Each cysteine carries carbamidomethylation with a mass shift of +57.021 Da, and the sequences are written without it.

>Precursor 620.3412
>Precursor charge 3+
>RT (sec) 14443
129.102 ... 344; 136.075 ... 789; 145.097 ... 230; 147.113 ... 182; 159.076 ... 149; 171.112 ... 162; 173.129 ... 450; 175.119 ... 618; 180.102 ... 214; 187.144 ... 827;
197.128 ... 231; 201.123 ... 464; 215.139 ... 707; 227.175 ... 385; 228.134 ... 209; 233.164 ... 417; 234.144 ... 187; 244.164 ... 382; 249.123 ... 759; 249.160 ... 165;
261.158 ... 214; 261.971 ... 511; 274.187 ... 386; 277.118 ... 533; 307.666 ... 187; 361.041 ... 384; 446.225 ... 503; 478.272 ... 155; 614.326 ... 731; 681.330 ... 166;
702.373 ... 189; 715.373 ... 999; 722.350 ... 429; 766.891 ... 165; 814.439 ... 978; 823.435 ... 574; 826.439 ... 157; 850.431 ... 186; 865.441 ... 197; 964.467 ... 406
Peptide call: FLQSLAASNIVTPNEVR [90%]
Modified residues: none
Monoisotopic mass: 1857.9949 Da
Bonds covered: 6 of 16
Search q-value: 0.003
Precursor neutral mass: 1858.002 Da
Annotation: y1 175.119, y2 274.187, y5 614.326, y5++ 307.666, y6 715.373, y7 814.439, b2 261.158, a2 233.164

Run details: The sample under study is from Trichoplax sp. H2. Sample details: material: whole animals. Digestion: trypsin. Spectra from Q Exactive, fragmentation method HCD.